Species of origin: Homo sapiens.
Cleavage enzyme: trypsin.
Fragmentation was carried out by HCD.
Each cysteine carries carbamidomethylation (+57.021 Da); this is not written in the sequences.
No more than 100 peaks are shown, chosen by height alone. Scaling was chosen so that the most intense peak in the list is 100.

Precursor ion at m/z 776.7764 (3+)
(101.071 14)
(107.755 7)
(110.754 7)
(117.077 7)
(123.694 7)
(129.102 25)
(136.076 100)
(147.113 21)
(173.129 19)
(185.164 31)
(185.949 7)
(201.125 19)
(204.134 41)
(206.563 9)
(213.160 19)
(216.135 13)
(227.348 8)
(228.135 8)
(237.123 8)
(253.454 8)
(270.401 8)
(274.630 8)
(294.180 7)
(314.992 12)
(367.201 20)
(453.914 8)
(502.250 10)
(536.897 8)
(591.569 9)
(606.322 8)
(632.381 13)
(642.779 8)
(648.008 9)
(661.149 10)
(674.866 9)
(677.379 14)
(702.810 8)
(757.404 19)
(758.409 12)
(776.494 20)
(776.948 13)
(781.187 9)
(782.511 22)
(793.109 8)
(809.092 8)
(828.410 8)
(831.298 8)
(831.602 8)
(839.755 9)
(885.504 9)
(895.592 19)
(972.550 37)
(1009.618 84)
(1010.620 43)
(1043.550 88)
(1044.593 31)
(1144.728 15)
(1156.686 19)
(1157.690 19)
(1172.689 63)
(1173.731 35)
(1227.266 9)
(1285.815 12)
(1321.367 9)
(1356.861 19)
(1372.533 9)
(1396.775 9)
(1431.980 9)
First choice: LVQTRAILNYIASKYNLYGK - 90%
Modifications: none
Elemental formula: C108H174N28O29
Calculated mass: 2327.3002 Da
Error: +3.1 ppm
Share of listed intensity explained: 50%
Cleavages seen: 7 of 19
Neutral mass: 2327.307 Da
Fragment annotation:
147.113 y1 +K
204.134 y2 +G
367.201 y3 +Y
1043.550 y9
213.160 b2 +LV
1009.618 b9
1172.689 b10 +Y
129.102 y1-H2O
972.550 b17-H2O²⁺
185.164 a2
216.135 internal SK
228.135 internal VQ
101.071 imm. Q
136.076 imm. Y
1010.620 b9 iso1